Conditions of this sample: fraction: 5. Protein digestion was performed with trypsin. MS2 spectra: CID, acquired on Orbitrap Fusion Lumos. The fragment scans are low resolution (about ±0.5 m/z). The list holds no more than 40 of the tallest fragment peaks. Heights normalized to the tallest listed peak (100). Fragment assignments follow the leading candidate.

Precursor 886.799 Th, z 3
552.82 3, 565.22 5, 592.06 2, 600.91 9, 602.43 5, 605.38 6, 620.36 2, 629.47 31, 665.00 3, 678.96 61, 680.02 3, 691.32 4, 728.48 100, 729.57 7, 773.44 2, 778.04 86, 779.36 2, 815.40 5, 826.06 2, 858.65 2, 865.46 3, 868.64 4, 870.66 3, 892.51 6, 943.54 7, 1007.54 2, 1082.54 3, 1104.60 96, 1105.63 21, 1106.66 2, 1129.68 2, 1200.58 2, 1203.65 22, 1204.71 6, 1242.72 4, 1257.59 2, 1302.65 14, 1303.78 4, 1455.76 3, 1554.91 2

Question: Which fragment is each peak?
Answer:
m/z 728.48: b12^2
m/z 1104.60: y10
m/z 778.04: b13^2
m/z 678.96: b11^2
m/z 629.47: b10^2
m/z 1203.65: y11
m/z 1105.63: y10 isotope
m/z 1302.65: y12
m/z 600.91: b9^2
m/z 943.54: b6
m/z 1204.71: y11 isotope
m/z 892.51: y8
m/z 605.38: b3
m/z 602.43: y11^2
m/z 815.40: b5
m/z 1242.72: b22^2
m/z 1303.78: y12 isotope
m/z 552.82: y10^2
m/z 1455.76: b12
m/z 1554.91: b13
m/z 1129.68: b8
m/z 1007.54: y9
m/z 1200.58: b9
m/z 1257.59: b10

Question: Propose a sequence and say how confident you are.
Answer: (tmt)-M(ox)VEPIQGEAGVVVPDPGYLMGVR (0.99)

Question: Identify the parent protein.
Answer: Ornithine aminotransferase, mitochondrial (OAT, P04181), residues 228 to 250.